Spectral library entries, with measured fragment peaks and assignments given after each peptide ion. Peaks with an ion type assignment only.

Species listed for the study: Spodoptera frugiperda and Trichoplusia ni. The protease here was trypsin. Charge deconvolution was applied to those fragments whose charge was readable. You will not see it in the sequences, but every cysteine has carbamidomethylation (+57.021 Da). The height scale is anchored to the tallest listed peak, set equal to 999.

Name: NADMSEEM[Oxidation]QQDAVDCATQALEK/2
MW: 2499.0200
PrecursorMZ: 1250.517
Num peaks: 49
129.102 206 y1-18
130.086 146 y1-17
147.113 312 y1
158.092 141 a2
169.061 162 b2-17
185.128 64 int. AL
186.087 999 b2
217.082 95 int. SE
219.079 96 int. MS
230.113 73 int. TQ
247.074 63 int. DM
258.145 395 y2-18
276.101 132 int. M[Oxidation]Q
276.155 347 y2
277.084 86 int. EM[Oxidation]
283.104 79 b3-18
284.088 84 b3-17
301.115 678 b3
301.150 127 int. ATQ
346.125 110 int. SEE
387.133 140 int. EM[Oxidation]Q-18
389.239 454 y3
404.160 105 a4
405.143 80 int. EM[Oxidation]Q
415.127 66 b4-17
432.153 165 b4
448.150 64 int. DCAT
460.276 680 y4
493.159 83 int. SEEM[Oxidation]
501.174 71 b5-18
502.160 92 b5-17
519.185 195 b5
571.308 161 y5-17
588.334 234 y5
630.217 125 b6-18
648.229 127 b6
689.382 407 y6
759.256 101 b7-18
760.424 192 y7
777.269 110 b7
920.449 435 y8
1035.477 799 y9
1134.545 306 y10
1205.582 322 y11
1320.609 361 y12
1431.644 175 y13-17
1448.670 113 y13
1559.701 129 y14-17
1659.768 67 y15-64
P(correct): 99%

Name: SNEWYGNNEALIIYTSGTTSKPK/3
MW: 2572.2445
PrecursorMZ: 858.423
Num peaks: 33
129.102 239 y1-18
131.082 191 int. GT-28
136.076 431 Imm-Y
147.113 96 y1
159.077 136 int. GT
159.092 311 Imm-W
174.087 82 a2
185.056 282 b2-17
199.181 131 int. LI-28
202.082 999 b2
216.134 91 int. SK
227.176 96 int. LI
244.093 172 int. NE
244.166 253 y2
303.129 69 a3
314.098 292 b3-17
315.129 203 int. NEA
331.125 776 b3
372.260 84 y3
459.293 64 y4
500.178 83 b4-17
517.204 146 b4
560.341 64 y5
680.268 95 b5
718.413 122 y7
805.440 214 y8
906.488 338 y9
1051.548 85 y10-18
1069.554 605 y10
1182.637 663 y11
1295.722 378 y12
1408.810 194 y13
1479.843 142 y14
P(correct): 99%

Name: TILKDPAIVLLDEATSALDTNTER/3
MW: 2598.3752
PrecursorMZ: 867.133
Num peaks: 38
159.076 37 int. SA
169.097 61 int. PA
175.119 401 y1
185.165 84 int. IV-28
187.144 281 a2
199.180 67 int. IL-28
201.123 93 int. LD-28
213.159 102 int. IV
215.139 223 b2
216.098 77 int. TN
227.176 59 int. IL
229.118 106 int. LD
242.187 66 int. LK
245.075 120 int. DE
282.182 62 int. PAI
284.124 39 int. DPA
304.162 90 y2
316.113 89 int. DEA
328.224 64 b3
342.200 115 int. LLD
381.250 38 int. PAIV
519.252 68 y4
571.344 102 b5
620.299 468 y5
638.387 64 b12-17^2+
735.326 505 y6
739.438 133 b7
848.408 498 y7
852.519 699 b8
919.446 374 y8
951.586 999 b9
988.473 35 y9-18
1006.478 426 y9
1064.672 506 b10
1107.528 452 y10
1160.550 63 y11-18
1178.572 123 y11
1422.628 174 y13
P(correct): 99%

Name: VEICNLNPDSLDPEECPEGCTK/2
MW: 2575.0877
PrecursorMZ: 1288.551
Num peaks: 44
133.043 83 Imm-C(cam)
147.112 32 y1
201.123 58 a2
227.102 49 int. PE
228.134 68 int. NL
229.118 259 b2
248.160 53 y2
274.122 118 int. IC
275.080 247 int. CN
300.119 30 int. PDS
342.205 96 b3
356.145 36 int. PEE
385.153 43 int. EIC-18
388.163 321 int. ICN
403.164 41 int. EIC
408.190 51 y3
444.154 44 int. CPEG
465.212 213 y4
501.249 56 int. ICNL
502.204 77 int. CNLN
516.174 56 int. PEEC
517.208 44 int. EICN
528.231 130 int. PDSLD
598.265 37 b5-18
599.249 80 b5-17
616.275 118 b5
673.297 51 y6-18
691.306 579 y6
712.333 49 b6-17
729.358 146 b6
742.269 42 int. PEECPE
826.377 67 b7-17
834.317 51 y7-17
843.400 59 b7
851.336 299 y7
980.377 123 y8
1109.427 30 y9
1188.460 72 y10-18
1206.473 999 y10
1321.499 147 y11
1521.618 89 y13
1715.681 42 y15-18
1733.695 290 y15
1847.750 53 y16
P(correct): 99%